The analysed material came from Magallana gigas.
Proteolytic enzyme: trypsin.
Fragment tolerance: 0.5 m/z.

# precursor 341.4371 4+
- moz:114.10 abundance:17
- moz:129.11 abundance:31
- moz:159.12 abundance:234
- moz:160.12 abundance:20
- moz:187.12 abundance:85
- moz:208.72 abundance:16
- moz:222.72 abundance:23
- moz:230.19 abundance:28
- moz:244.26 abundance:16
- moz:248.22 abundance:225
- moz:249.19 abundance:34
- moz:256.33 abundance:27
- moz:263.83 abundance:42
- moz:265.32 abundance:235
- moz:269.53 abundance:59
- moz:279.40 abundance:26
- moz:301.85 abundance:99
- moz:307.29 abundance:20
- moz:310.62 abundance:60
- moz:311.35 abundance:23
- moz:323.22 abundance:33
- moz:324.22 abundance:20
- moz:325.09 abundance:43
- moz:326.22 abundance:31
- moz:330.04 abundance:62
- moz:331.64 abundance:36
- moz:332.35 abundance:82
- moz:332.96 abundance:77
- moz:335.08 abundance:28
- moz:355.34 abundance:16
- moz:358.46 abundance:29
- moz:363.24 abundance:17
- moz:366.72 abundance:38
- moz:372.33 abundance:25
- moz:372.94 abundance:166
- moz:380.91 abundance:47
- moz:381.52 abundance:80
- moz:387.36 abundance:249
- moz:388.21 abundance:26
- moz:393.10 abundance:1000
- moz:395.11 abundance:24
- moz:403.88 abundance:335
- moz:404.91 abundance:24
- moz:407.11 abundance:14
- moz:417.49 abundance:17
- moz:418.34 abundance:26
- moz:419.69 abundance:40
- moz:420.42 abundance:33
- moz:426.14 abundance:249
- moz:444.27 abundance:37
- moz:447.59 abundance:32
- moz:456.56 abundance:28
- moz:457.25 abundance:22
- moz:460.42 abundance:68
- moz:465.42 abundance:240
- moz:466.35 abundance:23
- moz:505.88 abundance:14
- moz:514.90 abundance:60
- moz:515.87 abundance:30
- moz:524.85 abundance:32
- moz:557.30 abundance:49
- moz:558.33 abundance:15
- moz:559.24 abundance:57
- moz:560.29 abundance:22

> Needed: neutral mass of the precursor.
Multiplying (m/z − 1.00728) by 4 gives a neutral mass of 1361.719 Da.

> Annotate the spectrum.
393.10: y9+++, 403.88: y6++, 426.14: b4-H2O+ or y10+++, 159.12: immonium W, 248.22: y2+, 187.12: b2+, 557.30: b5+, 444.27: b4+, 558.33: b5+ isotope

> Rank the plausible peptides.
SVKELWEKDTK - high

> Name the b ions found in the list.
b2, b4 and b5.

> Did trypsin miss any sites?
2, namely after K3 and K8.

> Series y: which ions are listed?
y2, y6 and y9.

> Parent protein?
Oligomycin sensitivity conferral protein (A0A8W8J504), residues 59 to 69; the same sequence is also encoded elsewhere (other genes: 2).